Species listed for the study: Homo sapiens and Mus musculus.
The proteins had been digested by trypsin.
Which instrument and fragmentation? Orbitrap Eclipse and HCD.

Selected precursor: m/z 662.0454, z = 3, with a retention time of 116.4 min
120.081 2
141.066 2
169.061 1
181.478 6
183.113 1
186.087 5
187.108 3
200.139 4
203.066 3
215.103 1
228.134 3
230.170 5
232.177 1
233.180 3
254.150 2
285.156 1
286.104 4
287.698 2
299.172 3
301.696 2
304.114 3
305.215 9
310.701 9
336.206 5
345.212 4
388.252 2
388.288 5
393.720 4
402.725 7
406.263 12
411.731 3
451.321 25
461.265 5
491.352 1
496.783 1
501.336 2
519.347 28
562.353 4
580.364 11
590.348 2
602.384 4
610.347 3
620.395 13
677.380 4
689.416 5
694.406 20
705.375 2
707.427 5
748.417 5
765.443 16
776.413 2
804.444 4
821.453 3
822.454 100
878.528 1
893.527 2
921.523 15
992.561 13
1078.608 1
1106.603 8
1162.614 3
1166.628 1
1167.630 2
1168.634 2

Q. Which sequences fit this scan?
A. [TMTpro]-TLTSDVANLANEK[TMTpro]
Probability correct: 0.99

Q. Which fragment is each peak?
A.
186.087,int AN
187.108,int DV-CO
200.139,int NL-CO
203.066,int SD
215.103,int DV
228.134,int NL
285.156,int VAN
286.104,int TSD-H2O
299.172,int ANL
304.114,int TSD
305.215,intact tag
406.263,b1
451.321,y1
491.352,a2
501.336,b2-H2O
519.347,b2
562.353,y2-H2O
580.364,y2
602.384,b3-H2O
620.395,b3
677.380,y3-NH3
689.416,b4-H2O
694.406,y3
707.427,b4
748.417,y4-NH3
765.443,y4
804.444,b5-H2O
822.454,b5
878.528,y5
893.527,a6
921.523,b6
992.561,b7
1078.608,a8
1106.603,b8

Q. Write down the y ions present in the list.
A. y1, y2, y3, y4 and y5.

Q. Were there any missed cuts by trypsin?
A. No site was missed.

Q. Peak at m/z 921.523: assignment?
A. m/z 921.523 is identified as b6, representing the first 6 residues (TLTSDV), charge 1+.